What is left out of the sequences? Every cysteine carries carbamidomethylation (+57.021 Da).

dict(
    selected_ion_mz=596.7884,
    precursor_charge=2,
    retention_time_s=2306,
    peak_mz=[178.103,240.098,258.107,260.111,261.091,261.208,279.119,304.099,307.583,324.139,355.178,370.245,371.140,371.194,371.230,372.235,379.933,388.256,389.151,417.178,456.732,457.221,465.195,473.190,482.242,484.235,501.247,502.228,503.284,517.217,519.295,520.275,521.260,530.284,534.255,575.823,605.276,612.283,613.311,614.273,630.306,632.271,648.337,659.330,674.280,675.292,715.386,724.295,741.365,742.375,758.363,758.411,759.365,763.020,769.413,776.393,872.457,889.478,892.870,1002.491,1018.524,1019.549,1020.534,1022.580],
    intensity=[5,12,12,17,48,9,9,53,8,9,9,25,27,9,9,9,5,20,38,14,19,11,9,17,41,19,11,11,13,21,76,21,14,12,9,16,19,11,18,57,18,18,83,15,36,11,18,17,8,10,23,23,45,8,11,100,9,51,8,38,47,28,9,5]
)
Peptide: [+43.0058]-MELQEMQLK - tentative; alternatively [+43.0058]-MEIQEMQLK - tentative
Precursor neutral mass: 1191.562 Da
Ion assignments under the best match:
y3	388.256
y4	519.295
y5	648.337
y6	776.393
y7	889.478
y8	1018.524
b2	304.099
b3	417.178
b5	674.280
y3-H2O	370.245
y3-NH3	371.230
y6-NH3	759.365
y7-NH3	872.457
y8-NH3 2+	501.247
QEM-H2O internal	371.140
ELQ internal	371.194
QEM internal	389.151

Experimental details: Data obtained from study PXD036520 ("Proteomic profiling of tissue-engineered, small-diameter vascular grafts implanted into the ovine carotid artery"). The specimen is from Ovis aries. Cleavage enzyme: trypsin. Acquisition was done on timsTOF Pro.